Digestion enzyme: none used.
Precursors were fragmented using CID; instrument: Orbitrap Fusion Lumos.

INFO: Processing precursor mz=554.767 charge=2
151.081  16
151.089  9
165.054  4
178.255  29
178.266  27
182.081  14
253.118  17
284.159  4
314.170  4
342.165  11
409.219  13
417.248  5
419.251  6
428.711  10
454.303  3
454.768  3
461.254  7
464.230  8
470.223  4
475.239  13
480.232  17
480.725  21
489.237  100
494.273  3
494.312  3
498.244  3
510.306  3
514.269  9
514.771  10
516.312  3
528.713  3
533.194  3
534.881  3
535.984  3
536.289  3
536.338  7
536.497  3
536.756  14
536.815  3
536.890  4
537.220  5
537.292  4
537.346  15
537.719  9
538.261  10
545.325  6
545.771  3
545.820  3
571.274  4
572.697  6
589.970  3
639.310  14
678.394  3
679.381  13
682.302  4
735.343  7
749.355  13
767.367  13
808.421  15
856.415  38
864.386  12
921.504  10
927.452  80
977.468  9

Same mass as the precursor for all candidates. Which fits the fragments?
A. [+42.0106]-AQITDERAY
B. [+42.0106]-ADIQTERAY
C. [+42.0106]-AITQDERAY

B, i.e. [+42.0106]-ADIQTERAY. Series b and y, matched ions: 10 for A, 14 for B and 10 for C.

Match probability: 0.99
Peak annotations: 182.081 (y1 +Y); 253.118 (y2 +A); 409.219 (y3 +R); 538.261 (y4 +E); 639.310 (y5 +T); 767.367 (y6 +Q); 498.244 (y8(2+) +DI); 342.165 (b3 +[+42.0106]-ADI); 470.223 (b4 +Q); 571.274 (b5 +T); 856.415 (b7 +ER); 428.711 (b7(2+)); 927.452 (b8 +A); 464.230 (b8(2+)); 749.355 (y6-H2O); 977.468 (y8-H2O); 489.237 (y8-H2O(2+)); 682.302 (b6-H2O); 314.170 (a3)